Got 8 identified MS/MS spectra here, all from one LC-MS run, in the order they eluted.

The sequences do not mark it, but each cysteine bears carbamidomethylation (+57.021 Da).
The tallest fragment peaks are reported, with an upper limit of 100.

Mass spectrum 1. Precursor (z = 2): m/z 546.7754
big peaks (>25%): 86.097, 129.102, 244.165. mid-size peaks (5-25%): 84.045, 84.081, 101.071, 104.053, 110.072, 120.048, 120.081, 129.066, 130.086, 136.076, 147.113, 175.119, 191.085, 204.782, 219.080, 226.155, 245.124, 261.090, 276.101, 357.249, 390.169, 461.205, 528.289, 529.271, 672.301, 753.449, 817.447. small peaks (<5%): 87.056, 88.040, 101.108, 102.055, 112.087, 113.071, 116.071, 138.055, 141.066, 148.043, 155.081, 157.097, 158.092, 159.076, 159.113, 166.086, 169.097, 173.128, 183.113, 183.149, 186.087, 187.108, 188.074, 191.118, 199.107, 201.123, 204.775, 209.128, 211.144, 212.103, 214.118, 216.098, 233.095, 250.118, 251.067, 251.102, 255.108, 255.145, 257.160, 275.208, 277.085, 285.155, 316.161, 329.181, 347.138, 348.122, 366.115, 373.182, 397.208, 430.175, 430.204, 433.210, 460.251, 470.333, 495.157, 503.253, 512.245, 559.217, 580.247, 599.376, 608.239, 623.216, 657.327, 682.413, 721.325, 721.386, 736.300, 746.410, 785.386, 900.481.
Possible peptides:
* GAM(+15.99)AM(+15.99)EIIPK - 0.99
PTMs: oxidation on M3 and oxidation on M5
Monoisotopic mass: 1091.5355 Da
Explained intensity: 66%
Neutral mass: 1091.536 Da
Identified fragments:
84.045 imm(E-H2O)
84.081 imm(K-NH3)
86.097 imm(L/I)
101.071 a(2)+
101.108 imm(K)
102.055 imm(E)
104.053 imm(M)
129.066 b(2)+
129.102 y(1)-H2O+
130.086 y(1)-NH3+
147.113 y(1)+
183.149 internal-IP-CO
191.085 internal-AM(+15.99)-CO
211.144 internal-IP
212.103 b(3)-CH4SO+
219.080 internal-AM(+15.99)
226.155 y(2)-H2O+
244.165 y(2)+
276.101 b(3)+
277.085 internal-M(+15.99)E
347.138 b(4)+
348.122 internal-AM(+15.99)E
357.249 y(3)+
366.115 internal-M(+15.99)AM(+15.99)
390.169 internal-M(+15.99)EI
430.175 b(5)-CH4SO+
461.205 internal-AM(+15.99)EI
470.333 y(4)+
495.157 internal-M(+15.99)AM(+15.99)E
503.253 internal-M(+15.99)EII
559.217 b(6)-CH4SO+
599.376 y(5)+
623.216 b(6)+
672.301 b(7)-CH4SO+
682.413 y(6)-CH4SO+
736.300 b(7)+
746.410 y(6)+
753.449 y(7)-CH4SO+
785.386 b(8)-CH4SO+
817.447 y(7)+
900.481 y(8)-CH4SO+

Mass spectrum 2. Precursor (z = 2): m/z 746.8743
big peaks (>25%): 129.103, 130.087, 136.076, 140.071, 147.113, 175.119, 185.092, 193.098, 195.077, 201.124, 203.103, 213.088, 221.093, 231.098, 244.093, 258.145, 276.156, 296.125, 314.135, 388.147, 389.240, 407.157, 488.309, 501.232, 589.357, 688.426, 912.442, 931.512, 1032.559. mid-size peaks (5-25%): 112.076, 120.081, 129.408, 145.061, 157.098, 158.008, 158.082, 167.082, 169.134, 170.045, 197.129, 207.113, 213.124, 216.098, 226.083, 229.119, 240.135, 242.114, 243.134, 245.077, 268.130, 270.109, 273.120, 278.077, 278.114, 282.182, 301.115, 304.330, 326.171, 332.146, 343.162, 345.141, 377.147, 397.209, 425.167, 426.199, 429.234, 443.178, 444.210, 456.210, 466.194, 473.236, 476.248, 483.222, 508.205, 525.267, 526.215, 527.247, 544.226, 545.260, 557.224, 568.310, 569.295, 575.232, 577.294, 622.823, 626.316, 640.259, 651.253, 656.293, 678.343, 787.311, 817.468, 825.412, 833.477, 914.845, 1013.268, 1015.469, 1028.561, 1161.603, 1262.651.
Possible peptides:
* ETTETNEVTVIEK - 0.99
PTMs: none
Monoisotopic mass: 1491.7304 Da
Explained intensity: 55%
Neutral mass: 1491.734 Da
Identified fragments:
129.103 y(1)-H2O+
130.087 y(1)-NH3+
147.113 y(1)+
201.124 internal-VT
203.103 a(2)+
213.088 b(2)-H2O+
216.098 internal-TN
226.083 internal-NE-H2O
229.119 internal-EV
231.098 b(2)+
243.134 internal-IE
244.093 internal-NE
258.145 y(2)-H2O+
276.156 y(2)+
314.135 b(3)-H2O+
332.146 b(3)+
343.162 internal-NEV
345.141 internal-ETN
389.240 y(3)+
429.234 internal-EVTV
443.178 b(4)-H2O+
444.210 internal-TNEV
488.309 y(4)+
544.226 b(5)-H2O+
589.357 y(5)+
622.823 y(11)-H2O++
688.426 y(6)+
787.311 b(7)-H2O+
817.468 y(7)+
931.512 y(8)+
1032.559 y(9)+
1161.603 y(10)+
1262.651 y(11)+

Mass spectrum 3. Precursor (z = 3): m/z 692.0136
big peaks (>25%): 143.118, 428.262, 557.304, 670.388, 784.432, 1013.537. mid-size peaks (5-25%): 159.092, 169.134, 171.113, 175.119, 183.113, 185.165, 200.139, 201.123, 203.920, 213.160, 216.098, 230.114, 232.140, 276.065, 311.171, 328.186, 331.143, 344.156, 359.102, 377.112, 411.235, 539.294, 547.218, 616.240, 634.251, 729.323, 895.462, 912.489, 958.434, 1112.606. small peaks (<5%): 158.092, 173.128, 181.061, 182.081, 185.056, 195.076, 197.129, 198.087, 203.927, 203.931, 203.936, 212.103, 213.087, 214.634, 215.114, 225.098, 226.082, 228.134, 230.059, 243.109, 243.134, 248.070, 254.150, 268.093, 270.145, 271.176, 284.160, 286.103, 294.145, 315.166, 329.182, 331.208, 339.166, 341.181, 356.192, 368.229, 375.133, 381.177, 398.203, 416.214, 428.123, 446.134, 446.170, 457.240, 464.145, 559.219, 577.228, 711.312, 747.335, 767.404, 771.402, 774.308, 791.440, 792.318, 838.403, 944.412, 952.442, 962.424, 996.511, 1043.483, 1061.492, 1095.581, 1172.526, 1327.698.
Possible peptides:
* AVCDTSLSQVTQNIEPVGR - 0.99
PTMs: only the fixed ones
Monoisotopic mass: 2073.0161 Da
Explained intensity: 81%
Neutral mass: 2073.019 Da
Identified fragments:
143.118 a(2)+
158.092 y(1)-NH3+
169.134 internal-PV-CO
171.113 b(2)+
173.128 internal-SL-CO
175.119 y(1)+
183.113 internal-SL-H2O
197.129 internal-PV
198.087 internal-SQ-H2O
200.139 internal-QV-CO
201.123 internal-SL
212.103 internal-TQ-H2O
214.634 y(4)++
215.114 y(2)-NH3+
216.098 internal-SQ
228.134 internal-QV
230.114 internal-TQ
232.140 y(2)+
243.109 internal-QN
243.134 internal-IE
248.070 internal-CD-CO
254.150 internal-PVG
276.065 internal-CD
311.171 internal-LSQ-H2O
315.166 internal-SQV
329.182 internal-LSQ
331.143 b(3)+
331.208 y(3)+
344.156 internal-TQN
356.192 internal-QNI
359.102 internal-CDT-H2O
375.133 internal-VCD
377.112 internal-CDT
411.235 y(4)-NH3+
416.214 internal-SLSQ
428.262 y(4)+
446.170 b(4)+
457.240 internal-QVTQ
464.145 internal-CDTS
539.294 y(5)-H2O+
547.218 b(5)+
557.304 y(5)+
616.240 b(6)-H2O+
634.251 b(6)+
670.388 y(6)+
729.323 b(7)-H2O+
747.335 b(7)+
767.404 y(7)-NH3+
784.432 y(7)+
895.462 y(8)-NH3+
912.489 y(8)+
944.412 b(9)-H2O+
962.424 b(9)+
996.511 y(9)-NH3+
1013.537 y(9)+
1043.483 b(10)-H2O+
1061.492 b(10)+
1095.581 y(10)-NH3+
1112.606 y(10)+
1327.698 y(12)+

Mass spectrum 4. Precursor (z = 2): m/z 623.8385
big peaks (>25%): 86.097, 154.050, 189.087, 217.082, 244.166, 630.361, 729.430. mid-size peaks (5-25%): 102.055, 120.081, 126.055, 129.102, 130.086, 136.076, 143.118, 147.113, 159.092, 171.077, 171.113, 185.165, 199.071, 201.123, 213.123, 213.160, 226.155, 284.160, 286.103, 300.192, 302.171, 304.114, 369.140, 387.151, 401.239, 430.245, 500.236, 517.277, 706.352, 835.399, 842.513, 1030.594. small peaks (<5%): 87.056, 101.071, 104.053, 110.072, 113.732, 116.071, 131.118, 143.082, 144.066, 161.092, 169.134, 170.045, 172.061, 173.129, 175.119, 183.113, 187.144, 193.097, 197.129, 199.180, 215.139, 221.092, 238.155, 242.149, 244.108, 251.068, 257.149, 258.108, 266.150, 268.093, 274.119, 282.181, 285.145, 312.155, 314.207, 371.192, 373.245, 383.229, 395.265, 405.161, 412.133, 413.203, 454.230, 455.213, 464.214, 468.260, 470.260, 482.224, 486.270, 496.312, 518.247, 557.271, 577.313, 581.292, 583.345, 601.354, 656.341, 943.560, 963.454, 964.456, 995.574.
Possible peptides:
* SESTLVISWPK - 0.99
PTMs: none
Monoisotopic mass: 1245.6605 Da
Explained intensity: 72%
Neutral mass: 1245.662 Da
Identified fragments:
86.097 imm(L/I)
102.055 imm(E)
129.102 y(1)-H2O+
130.086 y(1)-NH3+
147.113 y(1)+
159.092 imm(W)
173.129 internal-IS-CO
183.113 internal-IS-H2O
185.165 internal-LV-CO
187.144 internal-TL-CO
189.087 a(2)+
197.129 internal-TL-H2O
199.071 b(2)-H2O+
201.123 internal-IS
213.160 internal-LV
215.139 internal-TL
217.082 b(2)+
226.155 y(2)-H2O+
244.166 y(2)+
274.119 internal-SW
282.181 internal-VIS-H2O
284.160 internal-STL-H2O
286.103 b(3)-H2O+
300.192 internal-VIS
302.171 internal-STL
304.114 b(3)+
314.207 internal-TLV
387.151 b(4)-H2O+
401.239 internal-STLV
405.161 b(4)+
430.245 y(3)+
486.270 internal-VISW
500.236 b(5)-H2O+
517.277 y(4)+
518.247 b(5)+
630.361 y(5)+
729.430 y(6)+
842.513 y(7)+
943.560 y(8)+
1030.594 y(9)+

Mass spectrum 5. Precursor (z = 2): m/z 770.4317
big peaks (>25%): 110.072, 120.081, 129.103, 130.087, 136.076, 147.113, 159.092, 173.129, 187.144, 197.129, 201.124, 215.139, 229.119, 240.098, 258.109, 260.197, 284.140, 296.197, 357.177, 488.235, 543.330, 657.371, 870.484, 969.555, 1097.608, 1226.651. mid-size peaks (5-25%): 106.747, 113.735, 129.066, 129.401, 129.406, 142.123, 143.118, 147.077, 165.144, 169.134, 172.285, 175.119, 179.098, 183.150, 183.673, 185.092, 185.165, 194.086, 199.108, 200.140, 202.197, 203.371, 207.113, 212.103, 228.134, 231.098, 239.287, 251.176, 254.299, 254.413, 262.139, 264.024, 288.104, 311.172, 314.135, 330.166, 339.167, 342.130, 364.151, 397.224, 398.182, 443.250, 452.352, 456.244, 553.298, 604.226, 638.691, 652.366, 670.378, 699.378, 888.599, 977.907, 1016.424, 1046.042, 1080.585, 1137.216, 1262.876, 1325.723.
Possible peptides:
* LTVEQVVNNPWIK - 0.99
PTMs: none
Monoisotopic mass: 1538.8457 Da
Explained intensity: 69%
Neutral mass: 1538.849 Da
Identified fragments:
129.103 y(1)-H2O+
130.087 y(1)-NH3+
147.113 y(1)+
159.092 imm(W)
173.129 internal-TV-CO
187.144 a(2)+
197.129 b(2)-H2O+
200.140 internal-QV-CO
201.124 internal-TV
212.103 internal-NP
215.139 b(2)+
228.134 internal-QV
229.119 internal-VE
240.098 internal-EQ-H2O
258.109 internal-EQ
260.197 y(2)+
284.140 internal-PW
296.197 b(3)-H2O+
330.166 internal-TVE
339.167 internal-VEQ-H2O
357.177 internal-VEQ
397.224 internal-PWI
398.182 internal-NPW
443.250 b(4)+
456.244 internal-VEQV
543.330 y(4)+
553.298 b(5)-H2O+
652.366 b(6)-H2O+
657.371 y(5)+
670.378 b(6)+
870.484 y(7)+
969.555 y(8)+
1080.585 y(9)-NH3+
1097.608 y(9)+
1226.651 y(10)+
1325.723 y(11)+

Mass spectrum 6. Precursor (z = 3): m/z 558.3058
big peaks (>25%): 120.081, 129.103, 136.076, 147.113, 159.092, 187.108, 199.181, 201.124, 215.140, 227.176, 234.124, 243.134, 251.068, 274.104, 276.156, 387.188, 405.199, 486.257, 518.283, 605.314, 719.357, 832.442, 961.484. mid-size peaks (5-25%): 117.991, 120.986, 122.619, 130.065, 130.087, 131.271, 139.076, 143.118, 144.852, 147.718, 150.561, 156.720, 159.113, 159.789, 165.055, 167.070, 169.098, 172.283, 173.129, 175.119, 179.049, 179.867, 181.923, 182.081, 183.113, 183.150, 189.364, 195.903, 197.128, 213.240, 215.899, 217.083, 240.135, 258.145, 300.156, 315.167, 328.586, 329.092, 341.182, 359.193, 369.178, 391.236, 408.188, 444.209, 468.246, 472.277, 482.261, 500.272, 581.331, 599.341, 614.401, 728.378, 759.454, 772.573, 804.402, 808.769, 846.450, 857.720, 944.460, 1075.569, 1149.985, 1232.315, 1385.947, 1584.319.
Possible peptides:
* VSEGLLLEINSLEEK - 0.99
PTMs: none
Monoisotopic mass: 1671.8931 Da
Explained intensity: 41%
Neutral mass: 1671.896 Da
Identified fragments:
129.103 y(1)-H2O+
130.087 y(1)-NH3+
147.113 y(1)+
159.113 a(2)+
169.098 b(2)-H2O+
187.108 b(2)+
258.145 y(2)-H2O+
274.104 internal-SEG
276.156 y(2)+
300.156 internal-EGL
315.167 internal-INS
387.188 y(3)-H2O+
405.199 y(3)+
444.209 internal-EINS
468.246 b(5)-H2O+
486.257 b(5)+
500.272 y(4)-H2O+
518.283 y(4)+
581.331 b(6)-H2O+
599.341 b(6)+
605.314 y(5)+
719.357 y(6)+
832.442 y(7)+
944.460 y(8)-NH3+
961.484 y(8)+

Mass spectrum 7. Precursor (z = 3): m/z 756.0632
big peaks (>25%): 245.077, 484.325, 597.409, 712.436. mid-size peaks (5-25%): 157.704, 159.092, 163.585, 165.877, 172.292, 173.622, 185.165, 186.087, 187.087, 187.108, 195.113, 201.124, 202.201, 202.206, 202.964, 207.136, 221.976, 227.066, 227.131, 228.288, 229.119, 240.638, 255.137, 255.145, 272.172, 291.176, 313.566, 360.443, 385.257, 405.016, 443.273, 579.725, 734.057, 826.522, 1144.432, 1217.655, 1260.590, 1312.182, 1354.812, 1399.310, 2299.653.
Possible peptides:
* EDVNDLLHLDNYIDLVIPR - 0.90
PTMs: none
Monoisotopic mass: 2265.1641 Da
Explained intensity: 50%
Neutral mass: 2265.168 Da
Identified fragments:
201.124 internal-DL-CO
227.066 b(2)-H2O+
229.119 internal-DL
245.077 b(2)+
255.145 y(2)-NH3+
272.172 y(2)+
385.257 y(3)+
484.325 y(4)+
597.409 y(5)+
712.436 y(6)+
1217.655 y(10)+
1260.590 b(11)-H2O+

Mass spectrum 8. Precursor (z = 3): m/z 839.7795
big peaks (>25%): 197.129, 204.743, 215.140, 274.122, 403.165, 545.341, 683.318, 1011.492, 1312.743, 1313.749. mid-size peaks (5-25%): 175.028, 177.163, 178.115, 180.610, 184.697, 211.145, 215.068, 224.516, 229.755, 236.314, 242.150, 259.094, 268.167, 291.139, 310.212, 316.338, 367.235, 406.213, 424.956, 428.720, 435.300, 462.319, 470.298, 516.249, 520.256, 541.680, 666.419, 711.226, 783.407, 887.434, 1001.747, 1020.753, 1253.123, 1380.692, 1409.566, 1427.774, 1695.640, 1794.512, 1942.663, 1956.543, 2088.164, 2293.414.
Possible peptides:
* LCELPVAVAAIQQLSQIYNCVK - 0.90
PTMs: only the fixed ones
Monoisotopic mass: 2516.3131 Da
Explained intensity: 29%
Neutral mass: 2516.317 Da
Identified fragments:
242.150 internal-AVA
268.167 internal-PVA
274.122 b(2)+
310.212 internal-LPV
367.235 internal-PVAV
403.165 b(3)+
406.213 y(3)+
516.249 b(4)+
520.256 y(4)+
683.318 y(5)+
783.407 b(7)+
1011.492 y(8)+
1380.692 y(11)+

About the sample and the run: Proteins were proteolysed with trypsin. The peptides were measured on Q Exactive.